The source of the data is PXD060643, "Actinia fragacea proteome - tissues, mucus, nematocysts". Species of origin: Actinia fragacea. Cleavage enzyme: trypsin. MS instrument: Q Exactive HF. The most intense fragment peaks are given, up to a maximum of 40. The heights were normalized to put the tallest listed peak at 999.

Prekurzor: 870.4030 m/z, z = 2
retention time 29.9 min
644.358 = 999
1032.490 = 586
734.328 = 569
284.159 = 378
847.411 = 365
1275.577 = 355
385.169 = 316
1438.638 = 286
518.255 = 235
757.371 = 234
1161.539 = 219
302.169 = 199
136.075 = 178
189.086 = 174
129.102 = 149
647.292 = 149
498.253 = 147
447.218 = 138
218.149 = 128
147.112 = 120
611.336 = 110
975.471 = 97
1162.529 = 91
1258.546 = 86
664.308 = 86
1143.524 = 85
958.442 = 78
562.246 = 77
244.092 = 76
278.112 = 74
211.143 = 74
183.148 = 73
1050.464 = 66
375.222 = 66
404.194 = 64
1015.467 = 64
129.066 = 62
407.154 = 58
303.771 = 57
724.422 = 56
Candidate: TSIYNEGQISEANDAK (probable, 90%)
Chemical formula: C72H114N20O30 | Calculated monoisotopic mass: 1738.8010 Da | Precursor mass error: -5.5 ppm | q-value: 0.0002 | Source protein: ATP synthase subunit alpha (LOC116299282, A0A6P8ICY6) | Neutral mass: 1738.791 Da | Order taken from the database: T1-S2, N13-D14
Ion assignments:
644.358 = 999 ?
1032.490 = 586 y10
734.328 = 569 y7
284.159 = 378 b3-H2O
847.411 = 365 y8
1275.577 = 355 y12
385.169 = 316 ?
1438.638 = 286 y13
518.255 = 235 y5
757.371 = 234 ?
1161.539 = 219 y11
302.169 = 199 b3
136.075 = 178 Imm-Y
189.086 = 174 b2
129.102 = 149 y1-H2O
647.292 = 149 y6
498.253 = 147 ?
447.218 = 138 y4
218.149 = 128 y2
147.112 = 120 y1
611.336 = 110 ?
975.471 = 97 y9
1162.529 = 91 ?
1258.546 = 86 y12-NH3
664.308 = 86 ?
1143.524 = 85 y11-H2O
958.442 = 78 y9-NH3
562.246 = 77 b5-NH3
244.092 = 76 internal NE
278.112 = 74 internal YN
211.143 = 74 ?
183.148 = 73 ?
1050.464 = 66 ?
375.222 = 66 ?
404.194 = 64 ?
1015.467 = 64 y10-NH3
129.066 = 62 ?
407.154 = 58 internal YNE
303.771 = 57 ?
724.422 = 56 ?